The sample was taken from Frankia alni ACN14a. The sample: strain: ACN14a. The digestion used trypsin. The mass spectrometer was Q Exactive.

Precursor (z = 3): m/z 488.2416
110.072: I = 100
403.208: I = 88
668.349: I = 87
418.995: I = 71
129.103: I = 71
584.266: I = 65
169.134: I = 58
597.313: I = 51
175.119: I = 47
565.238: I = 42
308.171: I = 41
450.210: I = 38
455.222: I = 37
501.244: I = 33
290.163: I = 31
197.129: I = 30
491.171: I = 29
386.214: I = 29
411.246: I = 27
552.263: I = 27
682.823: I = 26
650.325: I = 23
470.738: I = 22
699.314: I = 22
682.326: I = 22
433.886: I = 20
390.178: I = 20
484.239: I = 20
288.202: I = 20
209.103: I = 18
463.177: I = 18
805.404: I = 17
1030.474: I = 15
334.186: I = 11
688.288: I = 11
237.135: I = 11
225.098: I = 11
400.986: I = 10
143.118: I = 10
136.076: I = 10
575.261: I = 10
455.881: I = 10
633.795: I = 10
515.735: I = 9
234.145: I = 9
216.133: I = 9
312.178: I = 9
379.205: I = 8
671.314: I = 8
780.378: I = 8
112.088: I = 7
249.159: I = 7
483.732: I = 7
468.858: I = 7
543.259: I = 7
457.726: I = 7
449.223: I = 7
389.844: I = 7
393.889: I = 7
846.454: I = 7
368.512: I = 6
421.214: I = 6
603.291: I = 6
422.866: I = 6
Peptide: VPVHSYSKDGAM[Oxidation]R
Confidence in the match: firm
Lower-ranked matches: none
Modified residues: oxidation on M12 | Monoisotopic mass: 1461.7034 Da | Mass error: -0.3 ppm | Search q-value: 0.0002 | Organism: Frankia alni | Precursor neutral mass: 1461.703 Da
Matched peaks: 175.119 [y1] | 450.210 [y4] | 565.238 [y5] | 780.378 [y7] | 1030.474 [y9] | 515.735 [y9²⁺] | 584.266 [y10²⁺] | 389.844 [y10³⁺] | 633.795 [y11²⁺] | 422.866 [y11³⁺] | 682.326 [y12²⁺] | 455.222 [y12³⁺] | 197.129 [b2] | 386.214 [y4-CH4SO] | 501.244 [y5-CH4SO] | 552.263 [y10-CH4SO²⁺] | 575.261 [y10-H2O²⁺] | 650.325 [y12-CH4SO²⁺] | 169.134 [a2] | 334.186 [PVH internal] | 671.314 [PVHSYS internal] | 110.072 [Imm-H] | 112.088 [Imm-R-NH3] | 136.076 [Imm-Y] | 682.823 [y12²⁺ isotope]